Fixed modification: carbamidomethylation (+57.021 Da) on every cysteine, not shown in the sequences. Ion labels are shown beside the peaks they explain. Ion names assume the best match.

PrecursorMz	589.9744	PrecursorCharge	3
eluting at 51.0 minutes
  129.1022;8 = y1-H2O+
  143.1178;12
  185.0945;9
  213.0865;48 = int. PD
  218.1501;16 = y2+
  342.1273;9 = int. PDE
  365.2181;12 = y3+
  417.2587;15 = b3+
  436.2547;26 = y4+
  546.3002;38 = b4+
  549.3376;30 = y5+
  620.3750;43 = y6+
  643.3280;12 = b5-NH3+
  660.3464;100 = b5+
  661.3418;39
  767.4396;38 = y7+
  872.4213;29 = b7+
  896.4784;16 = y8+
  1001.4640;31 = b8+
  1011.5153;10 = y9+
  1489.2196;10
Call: RFLENPDEFALAFAK [99%]
Modifications: none | Elemental formula: C83H122N20O23 | Monoisotopic mass: 1766.8992 Da | Mass error: +1.2 ppm | Explained intensity: 87% | Backbone bonds with an ion: 11 of 14 | Source protein: Catalase-peroxidase (katG, A0A9R0NXZ1) | Neutral mass: 1766.901 Da | Order not shown by the fragments: R1-L3, A14-K15

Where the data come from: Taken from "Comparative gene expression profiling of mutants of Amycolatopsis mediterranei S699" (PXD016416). The specimen is from Amycolatopsis mediterranei S699. Recorded for this sample: material: cells. Proteolysis: trypsin. The spectra were recorded on Q Exactive.